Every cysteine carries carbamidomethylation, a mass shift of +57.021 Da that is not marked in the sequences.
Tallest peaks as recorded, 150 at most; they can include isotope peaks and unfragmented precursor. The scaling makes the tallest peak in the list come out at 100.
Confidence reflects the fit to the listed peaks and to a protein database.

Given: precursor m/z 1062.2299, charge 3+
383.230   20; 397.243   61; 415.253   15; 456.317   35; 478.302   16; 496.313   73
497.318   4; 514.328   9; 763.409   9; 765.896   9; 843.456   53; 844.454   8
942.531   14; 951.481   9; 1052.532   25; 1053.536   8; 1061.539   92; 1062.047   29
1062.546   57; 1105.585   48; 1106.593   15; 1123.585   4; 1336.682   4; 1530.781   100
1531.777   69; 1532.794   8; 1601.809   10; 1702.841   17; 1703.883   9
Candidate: TVITVPANGTVGTATVTAPDNVYVGTNDPVIK
Confidence in the match: 90%
Modifications: none; Intensity explained: 66%; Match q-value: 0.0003; Stretches of unproven order: T1-T4, P6-V16, P19-V22, G25-D28, P29-K32
Fragment annotation: b4-H2O at 397.24, b4 at 415.25, y4 at 456.32, b5-H2O at 496.31, b5-H2O 13C at 497.32, b5 at 514.33, y14^2 at 765.90, y8 at 843.46, y8 13C at 844.45, y9 at 942.53, y10 at 1105.59, y10 13C at 1106.59, y14 at 1530.78, y14 13C at 1531.78, y14 13C2 at 1532.79, y15 at 1601.81, y16 at 1702.84

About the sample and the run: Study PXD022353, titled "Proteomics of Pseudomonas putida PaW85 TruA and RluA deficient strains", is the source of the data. Taxonomy: Pseudomonas putida KT2440. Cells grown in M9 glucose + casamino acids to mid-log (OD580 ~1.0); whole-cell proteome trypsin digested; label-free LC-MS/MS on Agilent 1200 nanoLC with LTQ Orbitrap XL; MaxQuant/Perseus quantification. Peptides were produced with trypsin as the protease. Instrument of acquisition: LTQ Orbitrap XL.